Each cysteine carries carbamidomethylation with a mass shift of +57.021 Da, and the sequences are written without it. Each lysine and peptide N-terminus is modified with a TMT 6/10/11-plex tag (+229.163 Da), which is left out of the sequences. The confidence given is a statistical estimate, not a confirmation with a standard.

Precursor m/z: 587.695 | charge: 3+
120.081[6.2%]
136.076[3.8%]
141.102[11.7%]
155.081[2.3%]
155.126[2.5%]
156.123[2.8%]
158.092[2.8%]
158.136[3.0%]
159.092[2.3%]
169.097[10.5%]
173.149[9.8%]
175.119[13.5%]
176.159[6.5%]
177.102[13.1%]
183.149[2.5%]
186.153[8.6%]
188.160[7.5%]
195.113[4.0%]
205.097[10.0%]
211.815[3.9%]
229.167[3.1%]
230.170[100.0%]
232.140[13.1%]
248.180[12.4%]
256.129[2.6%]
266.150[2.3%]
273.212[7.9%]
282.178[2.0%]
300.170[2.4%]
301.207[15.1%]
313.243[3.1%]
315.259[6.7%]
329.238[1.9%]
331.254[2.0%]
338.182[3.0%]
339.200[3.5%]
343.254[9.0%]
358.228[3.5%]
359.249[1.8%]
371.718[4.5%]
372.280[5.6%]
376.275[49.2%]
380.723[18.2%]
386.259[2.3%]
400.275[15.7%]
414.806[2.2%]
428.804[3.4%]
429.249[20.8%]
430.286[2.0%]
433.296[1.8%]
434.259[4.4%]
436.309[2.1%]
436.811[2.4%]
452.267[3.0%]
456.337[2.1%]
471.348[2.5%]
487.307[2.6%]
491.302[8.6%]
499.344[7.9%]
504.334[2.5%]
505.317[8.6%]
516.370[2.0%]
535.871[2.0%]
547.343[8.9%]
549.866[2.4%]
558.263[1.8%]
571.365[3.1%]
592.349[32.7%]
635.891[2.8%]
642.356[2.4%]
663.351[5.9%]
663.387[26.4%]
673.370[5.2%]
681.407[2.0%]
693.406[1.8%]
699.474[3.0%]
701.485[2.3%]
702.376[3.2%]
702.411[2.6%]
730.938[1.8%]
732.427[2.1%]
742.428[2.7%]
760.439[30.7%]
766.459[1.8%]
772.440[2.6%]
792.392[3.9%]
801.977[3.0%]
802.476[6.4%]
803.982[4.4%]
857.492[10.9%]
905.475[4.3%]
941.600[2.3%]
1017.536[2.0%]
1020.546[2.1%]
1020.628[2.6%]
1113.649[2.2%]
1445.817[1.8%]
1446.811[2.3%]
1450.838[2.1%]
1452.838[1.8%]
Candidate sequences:
  AVVKLEGDN(deam)K: 99%
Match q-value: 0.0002 | Precursor neutral mass: 1760.063 Da | Order not shown by the fragments: G7-D8
Labelled peaks: 230.170 is tag ion; 273.212 is a(1); 301.207 is b(1); 359.249 is y(1)-NH3; 372.280 is a(2); 376.275 is y(1); 400.275 is b(2); 428.804 is b(4)++; 471.348 is a(3); 491.302 is y(2); 499.344 is b(3); 549.866 is b(6)++; 635.891 is b(8)++; 663.351 is y(4); 681.407 is y(8)++; 693.406 is b(9)++; 730.938 is y(9)++; 792.392 is y(5); 905.475 is y(6)

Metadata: The material is from Mus musculus. Experimental condition: material: liver. Proteins were cut into peptides with trypsin. Instrument = Q Exactive HF.